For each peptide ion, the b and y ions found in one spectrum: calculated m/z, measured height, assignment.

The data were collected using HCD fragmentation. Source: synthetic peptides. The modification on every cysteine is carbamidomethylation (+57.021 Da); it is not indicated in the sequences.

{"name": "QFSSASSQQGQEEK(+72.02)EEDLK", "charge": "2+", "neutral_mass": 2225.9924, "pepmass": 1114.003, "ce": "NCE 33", "peakList": [[147.113,0.36,"y1"],[260.197,0.49,"y2"],[276.134,0.31,"b2"],[363.166,0.21,"b3"],[504.266,0.41,"y4"],[633.309,0.67,"y5"],[833.425,0.59,"y6"],[962.468,0.42,"y7"],[1091.510,0.51,"y8"],[1276.590,1.00,"y10"],[1404.649,0.33,"y11"],[1706.771,0.28,"y14"]]}

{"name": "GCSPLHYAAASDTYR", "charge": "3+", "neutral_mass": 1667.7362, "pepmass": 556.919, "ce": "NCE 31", "peakList": [[175.119,1.00,"y1"],[218.059,0.20,"b2"],[305.091,0.07,"b3"],[321.148,0.06,"y5(2+)"],[338.182,0.06,"y2"],[392.185,0.05,"y7(2+)"],[408.179,0.01,"b7(2+)"],[439.230,0.20,"y3"],[479.216,0.01,"b9(2+)"],[509.235,0.03,"y9(2+)"],[514.735,0.08,"b10(2+)"],[554.257,0.08,"y4"],[577.765,0.09,"y10(2+)"],[641.289,0.18,"y5"],[652.287,0.05,"b6"],[666.288,0.02,"b13(2+)"],[682.833,0.08,"y12(2+)"],[726.349,0.28,"y13(2+)"],[783.363,0.12,"y7"],[806.365,0.01,"y14(2+)"],[854.400,0.25,"y8"],[886.388,0.02,"b8"],[957.425,0.04,"b9"],[1017.464,0.28,"y9"],[1028.462,0.01,"b10"],[1154.522,0.04,"y10"],[1267.607,0.03,"y11"]]}

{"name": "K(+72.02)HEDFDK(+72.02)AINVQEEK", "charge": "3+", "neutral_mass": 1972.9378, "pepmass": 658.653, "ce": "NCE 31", "peakList": [[147.113,0.60,"y1"],[203.103,0.01,"y3(2+)"],[267.132,0.01,"y4(2+)"],[276.155,0.10,"y2"],[338.182,0.58,"b2"],[373.688,0.05,"y6(2+)"],[405.198,0.31,"y3"],[422.677,0.06,"b6(2+)"],[467.225,0.14,"b3"],[522.735,0.36,"b7(2+)"],[533.257,0.17,"y4"],[558.254,0.05,"b8(2+)"],[565.806,0.03,"y9(2+)"],[582.252,0.16,"b4"],[614.796,0.01,"b9(2+)"],[623.320,0.06,"y10(2+)"],[632.325,0.30,"y5"],[671.817,0.02,"b10(2+)"],[729.320,0.28,"b5"],[746.368,1.00,"y6"],[754.367,0.03,"y12(2+)"],[785.381,0.05,"b12(2+)"],[844.347,0.28,"b6"],[859.452,0.52,"y7"],[930.489,0.40,"y8"],[1044.463,0.22,"b7"],[1115.500,0.41,"b8"],[1228.584,0.03,"b9"],[1441.696,0.01,"b11"]]}

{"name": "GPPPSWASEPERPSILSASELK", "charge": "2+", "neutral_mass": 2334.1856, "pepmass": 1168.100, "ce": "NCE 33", "peakList": [[147.113,0.11,"y1"],[155.081,1.00,"b2"],[252.134,0.25,"b3"],[260.197,0.19,"y2"],[349.187,0.06,"b4"],[476.271,0.14,"y4"],[547.309,0.11,"y5"],[634.341,0.13,"y6"],[693.336,0.07,"b7"],[909.410,0.08,"b9"],[1038.505,0.05,"b20(2+)"],[1042.537,0.09,"y19(2+)"],[1044.594,0.08,"y10"],[1091.063,0.52,"y20(2+)"],[1095.047,0.05,"b21(2+)"],[1139.589,0.22,"y21(2+)"],[1200.695,0.13,"y11"],[1291.607,0.09,"b12"],[1426.790,0.44,"y13"],[1555.833,0.08,"y14"],[1642.865,0.23,"y15"],[1713.902,0.19,"y16"],[1859.929,0.08,"b18"],[1899.981,0.09,"y17"]]}

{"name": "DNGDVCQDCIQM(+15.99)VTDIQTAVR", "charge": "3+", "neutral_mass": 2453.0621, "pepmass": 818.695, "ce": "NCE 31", "peakList": [[175.119,0.35,"y1"],[230.077,0.25,"b2"],[274.187,0.05,"y2"],[287.099,0.07,"b3"],[344.211,0.01,"y6(2+)"],[345.224,0.08,"y3"],[402.126,0.21,"b4"],[446.272,0.30,"y4"],[452.248,0.02,"y8(2+)"],[501.194,0.14,"b5"],[574.331,0.26,"y5"],[661.225,0.04,"b6"],[687.415,0.32,"y6"],[802.442,0.91,"y7"],[903.489,1.00,"y8"],[1002.558,0.32,"y9"],[1084.493,0.01,"y18(2+)"],[1149.593,0.24,"y10"],[1170.025,0.02,"y20(2+)"],[1277.652,0.09,"y11"],[1390.736,0.01,"y12"]]}

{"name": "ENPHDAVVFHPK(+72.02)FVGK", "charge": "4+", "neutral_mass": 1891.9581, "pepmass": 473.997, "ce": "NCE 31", "peakList": [[147.113,0.28,"y1"],[204.134,0.37,"y2"],[244.093,0.05,"b2"],[303.203,0.03,"y3"],[341.146,0.11,"b3"],[374.224,0.18,"y6(2+)"],[442.753,0.34,"y7(2+)"],[450.271,0.18,"y4"],[516.287,0.28,"y8(2+)"],[518.281,0.33,"y13(3+)"],[550.631,0.35,"y14(3+)"],[565.821,0.55,"y9(2+)"],[588.646,0.01,"y15(3+)"],[593.231,0.03,"b5"],[615.356,0.03,"y10(2+)"],[650.387,0.06,"y5"],[650.874,0.01,"y11(2+)"],[708.388,0.18,"y12(2+)"],[722.354,0.01,"b12(2+)"],[747.440,1.00,"y6"],[763.337,0.05,"b7"],[776.917,0.07,"y13(2+)"],[825.444,0.01,"y14(2+)"],[845.423,0.04,"b14(2+)"],[862.405,0.01,"b8"],[884.499,0.12,"y7"],[1031.567,0.03,"y8"],[1130.636,0.04,"y9"]]}